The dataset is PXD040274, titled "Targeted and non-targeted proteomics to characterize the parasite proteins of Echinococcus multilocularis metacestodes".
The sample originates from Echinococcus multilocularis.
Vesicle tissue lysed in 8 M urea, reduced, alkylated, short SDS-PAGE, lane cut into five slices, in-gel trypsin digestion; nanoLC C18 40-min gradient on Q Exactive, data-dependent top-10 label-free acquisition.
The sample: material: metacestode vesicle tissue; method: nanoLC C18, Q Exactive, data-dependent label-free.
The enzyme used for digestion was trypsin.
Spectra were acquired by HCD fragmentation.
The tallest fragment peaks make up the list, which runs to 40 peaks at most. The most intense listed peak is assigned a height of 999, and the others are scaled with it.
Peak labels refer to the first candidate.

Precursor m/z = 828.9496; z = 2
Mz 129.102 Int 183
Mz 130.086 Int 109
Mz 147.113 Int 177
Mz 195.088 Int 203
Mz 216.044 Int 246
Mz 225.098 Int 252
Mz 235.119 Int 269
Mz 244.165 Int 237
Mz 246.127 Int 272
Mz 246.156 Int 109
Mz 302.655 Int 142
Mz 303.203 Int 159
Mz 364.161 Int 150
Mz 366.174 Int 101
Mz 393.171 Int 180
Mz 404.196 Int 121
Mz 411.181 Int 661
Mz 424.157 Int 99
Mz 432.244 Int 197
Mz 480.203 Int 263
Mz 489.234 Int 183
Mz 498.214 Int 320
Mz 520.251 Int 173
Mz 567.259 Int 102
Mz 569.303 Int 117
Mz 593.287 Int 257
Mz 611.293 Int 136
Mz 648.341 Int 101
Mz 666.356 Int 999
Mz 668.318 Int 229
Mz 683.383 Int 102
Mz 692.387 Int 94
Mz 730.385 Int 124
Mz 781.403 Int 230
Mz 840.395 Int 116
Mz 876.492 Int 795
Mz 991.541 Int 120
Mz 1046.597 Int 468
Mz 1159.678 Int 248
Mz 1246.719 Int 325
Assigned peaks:
| m/z | ion |
|---|---|
| 147.113 | y1 |
| 303.203 | y3 |
| 432.244 | y4 |
| 569.303 | y5 |
| 666.356 | y6 |
| 876.492 | y8 |
| 1046.597 | y10 |
| 1159.678 | y11 |
| 1246.719 | y12 |
| 692.387 | y13^2 |
| 411.181 | b3 |
| 498.214 | b4 |
| 611.293 | b5 |
| 668.318 | b6 |
| 781.403 | b7 |
| 991.541 | b9 |
| 129.102 | y1-H2O |
| 130.086 | y1-NH3 |
| 648.341 | y6-H2O |
| 683.383 | y13-H2O^2 |
| 393.171 | b3-H2O |
| 480.203 | b4-H2O |
| 593.287 | b5-H2O |
| 246.127 | a2 |
| 225.098 | internal HS |
| 235.119 | internal PH |
| 364.161 | internal PHE |
| 520.251 | internal PHEGV |
Candidate sequences:
1. C[+57.0215]LHSIGLPLPHEGVK	0.99
Modified residues: carbamidomethylation on C1 | Calculated mass: 1655.8817 Da | Mass error: +1.7 ppm | Bond coverage: 11 of 14 | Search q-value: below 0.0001 | Observed mass: 1655.885 Da
Looks chimeric with: HGNDFVGIHIYC[+57.0215]PK, 2+, precursor 828.90. Ions: b2 195.088, y2 244.165, y3 404.196, b4 424.157, y4 567.259, b8 840.395